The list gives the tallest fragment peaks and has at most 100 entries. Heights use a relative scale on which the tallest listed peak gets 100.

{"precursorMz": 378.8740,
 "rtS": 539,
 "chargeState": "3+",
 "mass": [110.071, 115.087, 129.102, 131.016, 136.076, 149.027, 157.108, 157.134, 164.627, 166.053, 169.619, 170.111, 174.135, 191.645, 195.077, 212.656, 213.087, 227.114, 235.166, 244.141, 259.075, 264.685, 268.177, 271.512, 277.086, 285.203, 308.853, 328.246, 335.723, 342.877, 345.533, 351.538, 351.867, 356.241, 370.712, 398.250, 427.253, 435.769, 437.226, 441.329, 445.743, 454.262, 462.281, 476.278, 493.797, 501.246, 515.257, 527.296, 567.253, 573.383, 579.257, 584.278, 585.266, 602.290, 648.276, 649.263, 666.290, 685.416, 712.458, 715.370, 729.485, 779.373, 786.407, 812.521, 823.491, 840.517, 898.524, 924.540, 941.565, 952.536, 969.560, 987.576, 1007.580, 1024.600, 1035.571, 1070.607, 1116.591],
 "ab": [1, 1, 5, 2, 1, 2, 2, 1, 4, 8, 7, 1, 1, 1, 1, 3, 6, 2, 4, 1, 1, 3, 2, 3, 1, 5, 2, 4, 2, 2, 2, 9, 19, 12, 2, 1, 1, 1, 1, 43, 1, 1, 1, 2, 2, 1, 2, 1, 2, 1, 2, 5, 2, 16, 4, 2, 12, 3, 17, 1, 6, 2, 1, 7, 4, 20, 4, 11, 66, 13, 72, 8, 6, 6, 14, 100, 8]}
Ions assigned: 166.053 = y(1) | 169.619 = b(3)-H2O(2+) | 170.111 = b(3)-NH3(2+) | 235.166 = b(4)(2+) | 268.177 = b(2)-NH3 | 277.086 = y(2)-H2O | 285.203 = b(2) | 328.246 = a(3) | 356.241 = b(3) | 476.278 = b(8)-H2O(2+) | 501.246 = internal-SRQE | 515.257 = y(4)-CH4SO | 579.257 = y(4) | 602.290 = y(5)-CH4SO | 648.276 = y(5)-H2O | 649.263 = y(5)-NH3 | 666.290 = y(5) | 712.458 = b(6) | 715.370 = y(6)-CH4SO | 779.373 = y(6) | 786.407 = y(7)-CH4SO | 812.521 = a(7) | 823.491 = b(7)-NH3 | 840.517 = b(7) | 941.565 = a(8) | 952.536 = b(8)-NH3 | 969.560 = b(8)
Interpretation: RKALSRQEM[Oxidation]
Posterior probability: 0.99
Molecular formula: C45H83N17O15S | Mass error: +2.3 ppm | Share of listed intensity explained: 48% | From protein: Heterogeneous nuclear ribonucleoproteins A2/B1 (HNRNPA2B1, P22626) | Location: 185-193 | Protein's organism: Homo sapiens | Measured neutral mass: 1133.600 Da | Order not shown by the fragments: R1-K2

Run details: The sample comes from Homo sapiens. Experimental condition: material: primary tumor tissue (colon); clinical group: colorectal adenocarcinoma; extract: HLA class I peptides (W6/32 immunoprecipitation). Undigested sample; no protease applied. The peptides were measured on Orbitrap Ascend.